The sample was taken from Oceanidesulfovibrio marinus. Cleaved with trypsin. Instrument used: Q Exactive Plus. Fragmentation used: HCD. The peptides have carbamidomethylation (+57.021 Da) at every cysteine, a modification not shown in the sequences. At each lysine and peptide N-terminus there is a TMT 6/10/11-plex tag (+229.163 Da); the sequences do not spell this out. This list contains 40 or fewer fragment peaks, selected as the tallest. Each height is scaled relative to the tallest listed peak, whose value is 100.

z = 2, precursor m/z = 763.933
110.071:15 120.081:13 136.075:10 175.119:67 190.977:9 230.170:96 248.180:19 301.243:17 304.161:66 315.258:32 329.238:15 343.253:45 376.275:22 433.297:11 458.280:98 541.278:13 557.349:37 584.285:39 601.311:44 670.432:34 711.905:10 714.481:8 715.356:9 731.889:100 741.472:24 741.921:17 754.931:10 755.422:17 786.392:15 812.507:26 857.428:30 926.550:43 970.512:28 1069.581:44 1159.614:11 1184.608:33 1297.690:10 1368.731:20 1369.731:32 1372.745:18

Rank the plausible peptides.
IDVIAANPPTMR (0.99)

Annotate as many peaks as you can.
ion	m/z
y1	175.12
y5	601.31
y6	715.36
y7	786.39
y8	857.43
y9	970.51
y10	1069.58
y11	1184.61
b1	343.25
b2	458.28
b3	557.35
b4	670.43
b5	741.47
b6	812.51
b7	926.55
y5-NH3	584.29
a1	315.26
p-H2O++	754.93
p-NH3++	755.42
cleaved tag	230.17

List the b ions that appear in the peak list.
b1, b2, b3, b4, b5, b6 and b7.

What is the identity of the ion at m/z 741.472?
Ion b5 is the peak at m/z 741.472: the first 5 residues (IDVIA), charge 1+.